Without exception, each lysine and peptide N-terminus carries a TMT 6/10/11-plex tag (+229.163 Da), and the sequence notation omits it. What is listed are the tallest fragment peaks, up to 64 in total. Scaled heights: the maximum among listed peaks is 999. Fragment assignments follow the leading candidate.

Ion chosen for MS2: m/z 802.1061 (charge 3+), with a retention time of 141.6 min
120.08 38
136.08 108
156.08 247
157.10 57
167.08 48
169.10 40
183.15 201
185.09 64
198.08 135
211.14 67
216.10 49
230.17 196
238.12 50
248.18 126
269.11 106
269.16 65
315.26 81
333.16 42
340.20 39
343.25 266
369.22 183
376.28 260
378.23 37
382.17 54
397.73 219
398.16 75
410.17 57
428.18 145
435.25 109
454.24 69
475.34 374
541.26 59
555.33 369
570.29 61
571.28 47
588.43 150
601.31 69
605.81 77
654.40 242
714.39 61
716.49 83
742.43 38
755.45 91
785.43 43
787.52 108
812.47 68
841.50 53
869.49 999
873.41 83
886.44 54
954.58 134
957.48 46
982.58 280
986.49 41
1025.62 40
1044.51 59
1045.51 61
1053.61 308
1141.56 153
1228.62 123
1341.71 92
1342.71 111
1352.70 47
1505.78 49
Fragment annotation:
869.49 → b7
555.33 → b3
1053.61 → b9
982.58 → b8
343.25 → b1
156.08 → y1
654.40 → b4
183.15 → internal PL-CO
230.17 → tag ion
1141.56 → y11
428.18 → internal PSAGD
954.58 → a8
755.45 → b5
315.26 → a1
454.24 → y4
601.31 → y5
812.47 → b6
211.14 → internal PL
269.16 → y2
185.09 → internal PS
1045.51 → y10 isotope
714.39 → y6
541.26 → internal PSAGDL
1044.51 → y10
157.10 → internal PS-CO
886.44 → y8
841.50 → a7
216.10 → internal TGG
167.08 → internal PS-H2O
571.28 → y11(2+)
957.48 → y9
333.16 → internal FNA
169.10 → internal AP
1025.62 → a9
340.20 → y3
120.08 → F immonium
Best candidate: LPDVTGGLAPLPSAGDLFNALH, probability 0.99
Modified residues: only the fixed ones
Protein match: Uncharacterized protein, isoform A (Dmel\CG9018, Q9W039)
Location: 354-375
Organism: Drosophila melanogaster
Measured neutral mass: 2403.296 Da
Residues whose order the peaks leave open: P2-D3, P10-L11, G15-D16

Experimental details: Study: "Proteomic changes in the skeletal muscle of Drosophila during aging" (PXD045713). The sample material stems from Drosophila melanogaster. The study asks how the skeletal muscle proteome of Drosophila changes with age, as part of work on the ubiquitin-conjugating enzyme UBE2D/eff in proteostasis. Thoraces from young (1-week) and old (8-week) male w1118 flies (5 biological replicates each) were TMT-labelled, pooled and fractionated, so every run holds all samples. Experimental condition: run type: fraction series; strain: w1118; material: thorax (skeletal muscle), male; mixed conditions: age 1 week and 8 weeks; fraction: 7. Proteins were digested with trypsin. Setup: Orbitrap Fusion, HCD.